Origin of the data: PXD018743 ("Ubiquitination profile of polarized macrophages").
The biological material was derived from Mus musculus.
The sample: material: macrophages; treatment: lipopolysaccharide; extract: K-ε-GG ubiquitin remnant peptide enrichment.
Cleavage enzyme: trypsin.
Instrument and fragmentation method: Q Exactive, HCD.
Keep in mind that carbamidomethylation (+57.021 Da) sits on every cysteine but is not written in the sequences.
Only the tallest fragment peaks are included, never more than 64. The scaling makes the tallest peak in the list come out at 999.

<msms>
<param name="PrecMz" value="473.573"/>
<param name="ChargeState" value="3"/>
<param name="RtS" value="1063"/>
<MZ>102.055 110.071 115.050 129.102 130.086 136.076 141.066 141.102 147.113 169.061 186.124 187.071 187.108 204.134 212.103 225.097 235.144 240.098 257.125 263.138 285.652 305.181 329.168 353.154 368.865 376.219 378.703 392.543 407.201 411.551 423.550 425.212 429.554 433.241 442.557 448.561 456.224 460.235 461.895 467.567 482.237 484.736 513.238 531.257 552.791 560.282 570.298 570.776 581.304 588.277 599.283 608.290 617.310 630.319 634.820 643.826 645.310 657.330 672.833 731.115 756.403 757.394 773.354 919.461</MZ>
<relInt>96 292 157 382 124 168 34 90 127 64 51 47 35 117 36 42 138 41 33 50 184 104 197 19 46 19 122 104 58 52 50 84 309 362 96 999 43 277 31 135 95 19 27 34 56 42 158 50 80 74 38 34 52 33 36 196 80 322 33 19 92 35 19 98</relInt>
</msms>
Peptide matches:
1. EGAK(+114.04)YVSHGATGK (99%)
Formula: C60H95N19O21
Cleavages seen: 11 of 12
Protein match: Argininosuccinate synthase (Ass1, P16460)
Ion assignments: a(1) 102.055, immonium H 110.071, y(1)-H2O 129.102, y(1)-NH3 130.086, immonium Y 136.076, y(1) 147.113, b(2)-H2O 169.061, y(2)-H2O 186.124, b(2) 187.071, y(2)-NH3 187.108, y(2) 204.134, internal SH 225.097, internal YV-CO 235.144, b(3)-H2O 240.098, internal YV 263.138, y(6)²⁺ 285.652, y(3) 305.181, y(7)²⁺ 329.168, internal SHGA 353.154, y(4) 376.219, y(8)²⁺ 378.703, y(11)³⁺ 411.551, b(7)²⁺ 425.212, y(5) 433.241, y(9)²⁺ 460.235, precursor-H2O³⁺ 467.567, b(4)-H2O 482.237, b(8)-H2O²⁺ 484.736, b(9)-H2O²⁺ 513.238, y(6) 570.298, y(10)²⁺ 581.304, b(11)-H2O²⁺ 599.283, b(11)²⁺ 608.290, y(7) 657.330, y(8) 756.403, y(9) 919.461